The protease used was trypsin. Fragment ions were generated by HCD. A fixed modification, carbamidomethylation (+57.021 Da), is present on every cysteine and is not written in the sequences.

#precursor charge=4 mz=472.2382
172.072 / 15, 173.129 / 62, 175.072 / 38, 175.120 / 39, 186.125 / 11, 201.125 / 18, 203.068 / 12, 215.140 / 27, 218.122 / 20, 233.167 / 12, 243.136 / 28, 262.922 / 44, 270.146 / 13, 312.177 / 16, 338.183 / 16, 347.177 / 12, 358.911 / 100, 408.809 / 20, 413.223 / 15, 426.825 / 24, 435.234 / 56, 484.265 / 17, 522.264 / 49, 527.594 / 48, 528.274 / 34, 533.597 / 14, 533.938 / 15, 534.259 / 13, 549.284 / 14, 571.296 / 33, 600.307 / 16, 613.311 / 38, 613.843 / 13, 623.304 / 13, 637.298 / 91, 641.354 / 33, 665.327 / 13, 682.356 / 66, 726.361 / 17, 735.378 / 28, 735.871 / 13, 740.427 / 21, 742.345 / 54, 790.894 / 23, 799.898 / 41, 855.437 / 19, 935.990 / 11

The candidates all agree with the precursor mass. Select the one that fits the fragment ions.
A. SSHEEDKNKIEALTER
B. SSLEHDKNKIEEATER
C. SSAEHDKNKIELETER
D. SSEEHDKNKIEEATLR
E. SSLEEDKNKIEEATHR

The answer is E, SSLEEDKNKIEEATHR.

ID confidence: very strong
Matched peaks: 175.120 (y1 +R); 312.177 (y2 +H); 413.223 (y3 +T); 484.265 (y4 +A); 613.311 (y5 +E); 742.345 (y6 +E); 855.437 (y7 +I); 549.284 (y9^2 +NK); 735.378 (y12^2 +EDK); 799.898 (y13^2 +E); 533.597 (y13^3); 571.296 (y14^3 +L); 600.307 (y15^3 +S); 175.072 (b2 +SS); 726.361 (y12-18^2); 790.894 (y13-18^2); 270.146 (b3-18)